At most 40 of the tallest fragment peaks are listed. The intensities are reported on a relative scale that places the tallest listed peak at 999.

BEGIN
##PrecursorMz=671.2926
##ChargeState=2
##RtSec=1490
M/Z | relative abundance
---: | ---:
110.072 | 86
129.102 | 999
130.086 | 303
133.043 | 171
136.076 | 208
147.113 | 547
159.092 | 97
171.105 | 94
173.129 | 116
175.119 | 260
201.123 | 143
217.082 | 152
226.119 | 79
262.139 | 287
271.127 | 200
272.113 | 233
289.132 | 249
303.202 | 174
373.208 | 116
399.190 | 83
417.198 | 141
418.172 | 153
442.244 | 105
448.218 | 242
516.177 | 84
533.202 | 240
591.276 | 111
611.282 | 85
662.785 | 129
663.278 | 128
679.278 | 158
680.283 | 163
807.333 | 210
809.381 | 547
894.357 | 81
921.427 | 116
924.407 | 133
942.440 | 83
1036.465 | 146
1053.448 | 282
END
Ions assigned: {"147.11": "y1 +K", "262.14": "y2 +D", "448.22": "y3 +W", "611.28": "y4 +Y", "809.38": "y6 +PT", "924.41": "y7 +D", "1053.45": "y8 +E", "591.28": "y9 2+ +K", "289.13": "b2 +C(cam)K", "418.17": "b3 +E", "533.20": "b4 +D", "894.36": "b7 +PTY", "129.10": "y1-H2O", "130.09": "y1-NH3", "516.18": "b4-NH3", "133.04": "a1", "663.28": "int PTYWD", "136.08": "Imm-Y", "159.09": "Imm-W"}
Top candidate: C(cam)KEDPTYWDK
Estimated confidence: firm
Modified residues: carbamidomethylation on C1; Mass error: -0.0 ppm; Share of listed intensity explained: 62%; Backbone bonds with an ion: 8 of 9

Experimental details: Sample organism: Musa AAB Group. Sample conditions: material: fruit pulp; extract: phenol extraction, ammonium acetate precipitation, tryptic digest. Proteolytic enzyme: trypsin. Source instrument: Q Exactive.